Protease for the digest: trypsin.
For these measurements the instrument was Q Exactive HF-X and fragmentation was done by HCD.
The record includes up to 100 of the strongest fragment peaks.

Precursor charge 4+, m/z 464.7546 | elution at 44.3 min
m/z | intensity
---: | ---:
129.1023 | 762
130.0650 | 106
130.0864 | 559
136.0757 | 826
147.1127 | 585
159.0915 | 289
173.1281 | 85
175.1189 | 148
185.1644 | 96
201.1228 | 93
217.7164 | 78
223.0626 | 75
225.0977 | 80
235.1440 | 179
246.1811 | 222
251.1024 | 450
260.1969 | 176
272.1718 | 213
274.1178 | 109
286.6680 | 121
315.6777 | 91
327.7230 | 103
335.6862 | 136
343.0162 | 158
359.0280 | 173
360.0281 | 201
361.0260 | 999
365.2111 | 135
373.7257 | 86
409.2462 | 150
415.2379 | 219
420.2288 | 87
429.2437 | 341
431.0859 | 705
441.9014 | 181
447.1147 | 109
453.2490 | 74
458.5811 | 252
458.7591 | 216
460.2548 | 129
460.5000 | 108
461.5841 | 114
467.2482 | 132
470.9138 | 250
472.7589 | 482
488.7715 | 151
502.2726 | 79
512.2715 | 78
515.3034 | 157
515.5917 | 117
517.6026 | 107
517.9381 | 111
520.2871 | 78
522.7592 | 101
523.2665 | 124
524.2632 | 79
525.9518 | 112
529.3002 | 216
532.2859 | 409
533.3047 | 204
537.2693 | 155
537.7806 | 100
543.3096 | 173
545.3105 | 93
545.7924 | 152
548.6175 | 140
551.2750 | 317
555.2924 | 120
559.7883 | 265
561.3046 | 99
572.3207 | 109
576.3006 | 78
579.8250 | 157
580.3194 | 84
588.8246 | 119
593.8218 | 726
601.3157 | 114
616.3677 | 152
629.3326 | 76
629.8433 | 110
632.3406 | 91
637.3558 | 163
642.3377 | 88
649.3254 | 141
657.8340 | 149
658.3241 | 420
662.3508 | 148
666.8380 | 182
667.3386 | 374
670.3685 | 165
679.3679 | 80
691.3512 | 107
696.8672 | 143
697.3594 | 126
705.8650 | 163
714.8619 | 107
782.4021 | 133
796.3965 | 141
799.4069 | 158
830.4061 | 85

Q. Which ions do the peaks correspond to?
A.
ion	m/z
y1	147.1127
y2	260.1969
y4	533.3047
y5	670.3685
y5^2+	335.6862
y6	799.4069
b6^2+	365.2111
b7^2+	429.2437
b8^2+	472.7589
b9^2+	529.3002
b10^2+	593.8218
b11^2+	662.3508
b11^3+	441.9014
b12^2+	705.8650
b12^3+	470.9138
y1-H2O	129.1023
y1-NH3	130.0864
y4-H2O	515.3034
y9-H2O^2+	555.2924
b9-H2O^2+	520.2871
b12-H2O^2+	696.8672
b12-NH3^2+	697.3594
precursor-H2O^4+	460.2548
precursor-NH3^4+	460.5000
internal HSWI	524.2632
imm(W)	159.0915

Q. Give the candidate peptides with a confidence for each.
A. RRMTIAQSLEHSWIK (confidence 99%)